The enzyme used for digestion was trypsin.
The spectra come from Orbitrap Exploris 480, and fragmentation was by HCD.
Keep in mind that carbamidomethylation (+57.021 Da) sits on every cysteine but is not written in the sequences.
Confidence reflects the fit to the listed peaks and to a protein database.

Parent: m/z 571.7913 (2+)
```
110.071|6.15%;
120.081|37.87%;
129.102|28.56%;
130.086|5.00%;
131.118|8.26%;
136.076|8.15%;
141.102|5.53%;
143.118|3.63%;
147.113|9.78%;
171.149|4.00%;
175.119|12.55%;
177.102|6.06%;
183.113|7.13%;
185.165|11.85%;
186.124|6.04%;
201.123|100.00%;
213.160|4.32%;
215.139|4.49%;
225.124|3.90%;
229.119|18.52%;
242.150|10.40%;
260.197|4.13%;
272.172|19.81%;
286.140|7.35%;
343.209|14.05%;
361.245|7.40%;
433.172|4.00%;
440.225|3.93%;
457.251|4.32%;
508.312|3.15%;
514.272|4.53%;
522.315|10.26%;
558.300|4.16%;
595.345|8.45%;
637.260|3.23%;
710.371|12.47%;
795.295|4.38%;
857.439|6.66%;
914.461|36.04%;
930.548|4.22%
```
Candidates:
- DLGFDSFTIK (99%)
Mods: none
Formula: C53H79N11O17
Monoisotopic mass: 1141.5655 Da
Precursor mass error: +2.2 ppm
Matched intensity: 63%
Bond coverage: 9 of 9
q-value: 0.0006
Neutral mass: 1141.568 Da
Peaks accounted for:
- y1 +K, 147.113
- y2 +I, 260.197
- y3 +T, 361.245
- y4 +F, 508.312
- y5 +S, 595.345
- y6 +D, 710.371
- y7 +F, 857.439
- y8 +G, 914.461
- y9++ +L, 514.272
- b2 +DL, 229.119
- b3 +G, 286.140
- y1-H2O, 129.102
- y1-NH3, 130.086
- a2, 201.123
- internal TI, 215.139
- imm(F), 120.081